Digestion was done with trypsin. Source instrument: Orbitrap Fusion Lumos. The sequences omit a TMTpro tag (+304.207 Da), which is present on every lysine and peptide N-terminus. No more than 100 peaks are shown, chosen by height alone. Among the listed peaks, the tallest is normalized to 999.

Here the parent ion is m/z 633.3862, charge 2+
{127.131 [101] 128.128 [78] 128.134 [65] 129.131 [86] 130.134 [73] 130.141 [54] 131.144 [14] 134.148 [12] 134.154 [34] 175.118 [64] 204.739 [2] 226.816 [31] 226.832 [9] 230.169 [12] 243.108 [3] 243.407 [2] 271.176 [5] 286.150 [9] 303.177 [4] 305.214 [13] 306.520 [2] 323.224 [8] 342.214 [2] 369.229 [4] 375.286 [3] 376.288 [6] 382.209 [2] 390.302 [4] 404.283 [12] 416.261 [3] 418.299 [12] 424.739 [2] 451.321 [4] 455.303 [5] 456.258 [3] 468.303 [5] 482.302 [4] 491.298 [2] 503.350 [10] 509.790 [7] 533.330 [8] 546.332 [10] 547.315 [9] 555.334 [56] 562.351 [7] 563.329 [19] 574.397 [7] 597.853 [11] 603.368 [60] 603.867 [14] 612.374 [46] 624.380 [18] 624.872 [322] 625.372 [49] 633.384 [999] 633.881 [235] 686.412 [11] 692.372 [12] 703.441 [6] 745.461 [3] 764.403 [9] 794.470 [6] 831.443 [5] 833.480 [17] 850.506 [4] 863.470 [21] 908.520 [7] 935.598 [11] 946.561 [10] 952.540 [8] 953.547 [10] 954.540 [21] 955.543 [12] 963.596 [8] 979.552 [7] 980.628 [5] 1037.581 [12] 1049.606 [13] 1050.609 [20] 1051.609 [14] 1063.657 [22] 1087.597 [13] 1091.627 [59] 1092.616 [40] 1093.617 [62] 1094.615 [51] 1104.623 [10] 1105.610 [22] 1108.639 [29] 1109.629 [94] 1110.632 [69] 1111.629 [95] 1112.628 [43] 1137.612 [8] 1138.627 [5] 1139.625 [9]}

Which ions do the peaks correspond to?
ion	m/z
y1 +R	175.118
y2 +Q	303.177
y3 +I	416.261
y4 +F	563.329
y5 +E	692.372
y6²⁺ +R	424.739
b1 +L	418.299
b2 +R	574.397
b3 +E	703.441
b4 +F	850.506
b5 +I	963.596
b5²⁺	482.302
b6²⁺ +Q	546.332
y2-NH3	286.150
y6-NH3	831.443
b3-NH3	686.412
b4-NH3	833.480
b5-NH3	946.561
a1	390.302
a5	935.598
precursor-H2O²⁺	624.380
precursor-NH3²⁺	624.872
precursor²⁺	633.384
whole tag	305.214
tag reporter	127.131
tag reporter	128.128
tag reporter	128.134
tag reporter	129.131
tag reporter	130.134
tag reporter	130.141
tag reporter	131.144
tag reporter	134.148
tag reporter	134.154
precursor-NH3²⁺ isotope	625.372
precursor²⁺ isotope	633.881

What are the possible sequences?
LREFIQR, probability 99%
Probable second peptide in the scan: VVYAGNALR (2+, m/z 633.88): b2 503.350, y7 764.403, b5 794.470, y8 863.470, b6 908.520, b7 979.552